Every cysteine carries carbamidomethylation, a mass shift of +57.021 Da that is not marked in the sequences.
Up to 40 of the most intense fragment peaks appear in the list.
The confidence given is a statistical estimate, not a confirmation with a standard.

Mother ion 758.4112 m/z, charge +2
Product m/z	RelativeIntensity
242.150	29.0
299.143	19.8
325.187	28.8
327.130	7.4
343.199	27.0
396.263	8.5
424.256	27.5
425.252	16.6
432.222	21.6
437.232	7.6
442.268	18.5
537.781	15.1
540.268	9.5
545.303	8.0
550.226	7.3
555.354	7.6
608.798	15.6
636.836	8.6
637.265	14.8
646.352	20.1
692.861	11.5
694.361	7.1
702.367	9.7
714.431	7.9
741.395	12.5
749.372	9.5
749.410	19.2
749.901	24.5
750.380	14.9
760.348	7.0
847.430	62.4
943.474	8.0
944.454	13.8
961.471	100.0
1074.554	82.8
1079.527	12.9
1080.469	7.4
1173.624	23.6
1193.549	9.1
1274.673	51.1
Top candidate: LQTVLNSNTLEQR
Match confidence: low
Other possibilities: LQTVLNSNTIEQR, low
Observed mass: 1514.808 Da
Fragment ions under the best match:
432.222 y3 +EQR
545.303 y4 +L
646.352 y5 +T
847.430 y7 +SN
961.471 y8 +N
1074.554 y9 +L
537.781 y9 2+
1173.624 y10 +V
1274.673 y11 +T
242.150 b2 +LQ
343.199 b3 +T
442.268 b4 +V
555.354 b5 +L
944.454 y8-NH3
692.861 y12-H2O 2+
325.187 b3-H2O
424.256 b4-H2O
749.410 precursor-H2O 2+
749.901 precursor-NH3 2+

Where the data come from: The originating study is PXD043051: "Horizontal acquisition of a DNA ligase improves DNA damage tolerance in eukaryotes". The sample is from Adineta vaga. Sample details: material: whole animal soluble protein extract. Digested with trypsin. Measurements were performed with timsTOF Pro as the instrument.